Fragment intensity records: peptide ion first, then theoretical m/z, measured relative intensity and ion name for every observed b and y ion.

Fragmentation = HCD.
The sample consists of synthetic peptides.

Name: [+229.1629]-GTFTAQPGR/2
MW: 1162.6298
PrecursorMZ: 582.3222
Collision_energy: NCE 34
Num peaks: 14
175.12 46 y1
287.19 13 b1
329.19 41 y3
388.24 16 b2
457.25 6 y4
528.29 10 y5
535.31 15 b3
629.34 14 y6
636.36 31 b4
707.39 49 b5
776.40 14 y7
835.45 100 b6
877.45 13 y8
989.53 13 b8

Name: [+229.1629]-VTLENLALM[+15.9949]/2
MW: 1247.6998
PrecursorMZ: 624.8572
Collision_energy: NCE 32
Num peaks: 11
166.05 55 y1
279.14 42 y2
329.24 3 b1
350.17 5 y3
430.29 5 b2
543.37 11 b3
672.41 21 b4
786.46 100 b5
899.54 48 b6
970.58 87 b7
1083.66 18 b8

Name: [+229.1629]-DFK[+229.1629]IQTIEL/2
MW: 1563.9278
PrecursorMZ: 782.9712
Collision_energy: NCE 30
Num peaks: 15
261.14 2 y2
345.20 13 b1
374.23 1 y3
481.81 9 b4 2+
492.27 1 b2
545.84 32 b5 2+
596.36 60 b6 2+
652.90 79 b7 2+
717.42 100 b8 2+
849.52 3 b3
962.61 3 b4
1073.68 2 y7
1090.67 4 b5
1191.71 2 b6
1220.75 5 y8

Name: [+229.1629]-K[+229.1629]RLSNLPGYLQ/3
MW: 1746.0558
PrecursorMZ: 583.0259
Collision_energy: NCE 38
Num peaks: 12
147.08 46 y1
260.16 13 y2
372.27 1 b2 2+
472.33 1 b4 2+
529.35 14 b5 2+
585.89 19 b6 2+
634.42 7 b7 2+
662.93 100 b8 2+
744.46 46 b9 2+
801.00 4 b10 2+
1170.77 2 b6
1324.85 1 b8

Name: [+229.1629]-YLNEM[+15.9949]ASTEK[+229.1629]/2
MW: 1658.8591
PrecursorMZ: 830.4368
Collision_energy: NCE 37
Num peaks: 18
376.28 62 y1
393.23 100 b1
505.32 33 y2
506.32 54 b2
606.37 31 y3
620.36 43 b3
693.40 41 y4
749.40 54 b4
764.44 40 y5
896.44 5 b5
911.47 4 y6
967.48 3 b6
1040.51 2 y7
1054.51 3 b7
1154.56 3 y8
1155.56 3 b8
1267.64 2 y9
1284.60 2 b9

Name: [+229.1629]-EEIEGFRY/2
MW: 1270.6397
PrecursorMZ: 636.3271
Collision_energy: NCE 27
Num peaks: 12
182.08 11 y1
359.21 12 b1
488.26 35 b2
542.27 68 y4
545.79 78 b7 2+
601.34 28 b3
671.31 10 y5
730.38 100 b4
784.40 23 y6
787.40 49 b5
913.44 31 y7
934.47 37 b6

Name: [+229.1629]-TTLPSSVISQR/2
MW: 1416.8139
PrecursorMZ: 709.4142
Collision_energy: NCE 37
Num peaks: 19
175.12 44 y1
303.18 5 y2
331.22 34 b1
390.21 8 y3
432.27 53 b2
503.29 6 y4
545.35 65 b3
602.36 5 y5
642.40 3 b4
689.39 6 y6
729.43 10 b5
776.43 9 y7
816.47 42 b6
873.48 100 y8
915.53 34 b7
986.56 19 y9
1028.62 15 b8
1087.61 35 y10
1115.65 4 b9

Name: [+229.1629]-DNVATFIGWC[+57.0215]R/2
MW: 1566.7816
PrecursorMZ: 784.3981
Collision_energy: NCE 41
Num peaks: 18
175.12 86 y1
335.15 18 y2
345.20 97 b1
459.24 100 b2
558.31 72 b3
578.25 25 y4
629.35 66 b4
691.33 12 y5
730.39 71 b5
838.40 15 y6
877.46 47 b6
939.45 9 y7
990.55 18 b7
1010.49 30 y8
1047.57 15 b8
1109.56 9 y9
1223.60 35 y10
1393.68 9 b10

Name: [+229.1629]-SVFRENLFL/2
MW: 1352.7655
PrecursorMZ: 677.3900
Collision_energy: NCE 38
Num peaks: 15
132.10 19 y1
279.17 75 y2
317.20 50 b1
360.22 38 b4 2+
416.27 56 b2
424.75 31 b5 2+
481.77 88 b6 2+
538.31 75 b7 2+
563.34 69 b3
611.84 100 b8 2+
791.44 6 y6
938.51 19 y7
962.53 19 b6
1037.58 25 y8
1075.61 12 b7

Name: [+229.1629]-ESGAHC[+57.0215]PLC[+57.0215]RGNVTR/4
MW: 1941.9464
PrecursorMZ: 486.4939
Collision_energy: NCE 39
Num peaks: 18
175.12 51 y1
276.17 5 y2
351.70 2 y6 2+
356.18 8 b5 2+
359.21 15 b1
375.24 3 y3
431.72 5 y7 2+
436.20 5 b6 2+
446.24 16 b2
488.26 11 y8 2+
489.28 4 y4
503.27 68 b3
536.79 54 y9 2+
546.30 83 y5
574.30 100 b4
616.80 19 y10 2+
699.33 3 b10 2+
711.36 10 b5

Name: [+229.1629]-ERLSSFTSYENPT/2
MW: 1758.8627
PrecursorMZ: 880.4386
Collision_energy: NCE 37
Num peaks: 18
217.12 100 y2
331.16 8 y3
359.21 4 b1
475.27 3 b6 2+
515.31 6 b2
525.79 10 b7 2+
569.31 32 b8 2+
650.84 27 b9 2+
715.36 60 b10 2+
772.38 49 b11 2+
802.46 2 b5
820.91 2 b12 2+
949.53 3 b6
1050.58 3 b7
1137.61 11 b8
1300.67 3 b9
1429.72 11 b10
1543.76 10 b11

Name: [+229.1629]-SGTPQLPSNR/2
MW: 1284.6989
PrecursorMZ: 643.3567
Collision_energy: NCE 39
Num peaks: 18
175.12 68 y1
289.16 10 y2
317.20 34 b1
374.22 27 b2
376.19 5 y3
406.22 3 y7 2+
473.25 57 y4
475.27 100 b3
572.32 1 b4
586.33 13 y5
700.38 76 b5
714.39 3 y6
811.44 47 y7
813.47 47 b6
912.49 4 y8
969.51 15 y9
997.55 3 b8
1111.59 10 b9